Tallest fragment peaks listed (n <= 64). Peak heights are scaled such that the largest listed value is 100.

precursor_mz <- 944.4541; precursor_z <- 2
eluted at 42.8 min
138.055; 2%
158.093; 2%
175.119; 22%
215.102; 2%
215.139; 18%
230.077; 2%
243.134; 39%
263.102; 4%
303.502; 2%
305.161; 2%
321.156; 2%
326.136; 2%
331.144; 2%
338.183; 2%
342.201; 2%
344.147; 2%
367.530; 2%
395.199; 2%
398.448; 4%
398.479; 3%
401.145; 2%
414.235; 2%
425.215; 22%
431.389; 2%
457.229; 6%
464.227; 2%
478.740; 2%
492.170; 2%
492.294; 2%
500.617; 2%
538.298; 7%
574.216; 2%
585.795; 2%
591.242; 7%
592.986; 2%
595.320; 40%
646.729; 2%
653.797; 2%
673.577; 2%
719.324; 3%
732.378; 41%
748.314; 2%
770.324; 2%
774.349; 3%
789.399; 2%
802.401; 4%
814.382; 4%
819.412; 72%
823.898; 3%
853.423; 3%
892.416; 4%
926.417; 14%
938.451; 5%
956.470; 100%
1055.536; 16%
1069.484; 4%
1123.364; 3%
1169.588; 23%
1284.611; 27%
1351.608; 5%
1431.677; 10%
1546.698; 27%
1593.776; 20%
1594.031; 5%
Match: LEVDFDNVHSHGISYR (near certain)
Modified residues: none; Molecular formula: C83H122N24O27; Theoretical neutral mass: 1886.8911 Da; Error: +1.3 ppm; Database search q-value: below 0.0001; Species: Schistosoma mansoni
Peaks accounted for: y1-NH3 158.093, y1 175.119, int. VD 215.102, a2 215.139, int. DN 230.077, b2 243.134, int. DF 263.102, y2-NH3 321.156, int. EVD-H2O 326.136, y2 338.183, b3 342.201, int. EVD 344.147, y3 425.215, b4 457.229, y8 2+ 478.740, int. DFDN 492.170, y4 538.298, y5 595.320, b6 719.324, y6 732.378, y14-H2O 2+ 814.382, y7 819.412, y8-H2O 938.451, y8 956.470, y9 1055.536, y10 1169.588, y11 1284.611, y12 1431.677, y13 1546.698

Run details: Species of origin: Schistosoma mansoni. The sample: material: esophageal fragment; time: adult, 45 days after mouse infection. Digestion of the proteins employed trypsin.